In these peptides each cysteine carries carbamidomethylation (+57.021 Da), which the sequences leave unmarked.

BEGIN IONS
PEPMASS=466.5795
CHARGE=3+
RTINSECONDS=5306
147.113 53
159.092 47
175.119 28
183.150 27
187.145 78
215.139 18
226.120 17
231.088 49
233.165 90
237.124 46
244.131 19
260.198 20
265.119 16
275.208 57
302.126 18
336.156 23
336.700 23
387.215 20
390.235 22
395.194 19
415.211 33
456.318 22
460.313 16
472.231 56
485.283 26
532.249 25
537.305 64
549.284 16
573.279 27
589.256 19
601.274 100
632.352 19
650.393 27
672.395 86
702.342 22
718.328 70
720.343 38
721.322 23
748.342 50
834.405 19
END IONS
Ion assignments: -
Best match: no reliable match
Neutral mass: 1396.717 Da

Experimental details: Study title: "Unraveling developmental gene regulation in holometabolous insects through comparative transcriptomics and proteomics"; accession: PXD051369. Organism: Bombyx mori. The sample: material: whole animal; time: pupa, day 3 post-pupation; stage: pupa. Proteolytic enzyme: trypsin. Spectra were recorded on Orbitrap Exploris 480 using HCD fragmentation.